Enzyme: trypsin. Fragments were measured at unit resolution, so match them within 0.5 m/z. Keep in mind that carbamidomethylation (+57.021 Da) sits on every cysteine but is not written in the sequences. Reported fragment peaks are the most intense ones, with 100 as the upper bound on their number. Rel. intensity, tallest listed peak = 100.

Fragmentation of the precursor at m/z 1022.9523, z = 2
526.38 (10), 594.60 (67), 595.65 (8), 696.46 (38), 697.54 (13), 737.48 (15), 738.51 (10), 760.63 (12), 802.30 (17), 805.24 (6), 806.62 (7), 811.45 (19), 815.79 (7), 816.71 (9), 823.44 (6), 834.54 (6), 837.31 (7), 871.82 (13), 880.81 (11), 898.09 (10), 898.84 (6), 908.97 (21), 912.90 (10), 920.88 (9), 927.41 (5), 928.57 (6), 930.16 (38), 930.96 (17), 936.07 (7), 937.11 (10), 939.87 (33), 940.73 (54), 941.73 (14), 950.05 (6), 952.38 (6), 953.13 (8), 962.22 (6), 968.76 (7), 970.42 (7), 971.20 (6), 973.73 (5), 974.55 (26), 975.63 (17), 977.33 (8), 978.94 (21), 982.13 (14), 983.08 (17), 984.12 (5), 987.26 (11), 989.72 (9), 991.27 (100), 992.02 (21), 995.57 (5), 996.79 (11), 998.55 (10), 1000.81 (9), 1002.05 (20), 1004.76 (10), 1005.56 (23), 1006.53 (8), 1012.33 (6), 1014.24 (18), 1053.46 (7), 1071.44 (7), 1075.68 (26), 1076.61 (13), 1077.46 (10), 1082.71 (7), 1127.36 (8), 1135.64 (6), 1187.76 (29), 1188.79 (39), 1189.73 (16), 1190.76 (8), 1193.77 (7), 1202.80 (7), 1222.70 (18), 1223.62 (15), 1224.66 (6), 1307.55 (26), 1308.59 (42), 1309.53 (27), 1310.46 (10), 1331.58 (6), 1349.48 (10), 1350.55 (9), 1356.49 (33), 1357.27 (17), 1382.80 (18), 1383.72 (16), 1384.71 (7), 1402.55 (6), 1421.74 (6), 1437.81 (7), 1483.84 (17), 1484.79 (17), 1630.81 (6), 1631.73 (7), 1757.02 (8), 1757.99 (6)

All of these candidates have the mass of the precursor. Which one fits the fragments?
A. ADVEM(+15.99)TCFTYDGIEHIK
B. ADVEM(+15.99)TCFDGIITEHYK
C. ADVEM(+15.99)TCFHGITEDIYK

A, which is ADVEM(+15.99)TCFTYDGIEHIK. The number of matched b and y ions is 18 for A, 12 for B and 13 for C.

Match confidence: high, 99%
Marked peaks: 526.38 y(4) | 696.46 y(6) | 697.54 y(6) 13C | 805.24 b(7)-H2O | 811.45 y(7) | 823.44 b(7) | 930.16 y(15)²⁺ | 952.38 b(8)-H2O | 970.42 b(8) | 974.55 y(8) | 975.63 y(8) 13C | 1014.24 precursor-H2O²⁺ | 1053.46 b(9)-H2O | 1071.44 b(9) | 1075.68 y(9) | 1076.61 y(9) 13C | 1222.70 y(10) | 1223.62 y(10) 13C | 1331.58 b(11)-H2O | 1349.48 b(11) | 1350.55 b(11) 13C | 1382.80 y(11) | 1383.72 y(11) 13C | 1483.84 y(12) | 1484.79 y(12) 13C | 1630.81 y(13) | 1631.73 b(14)-NH3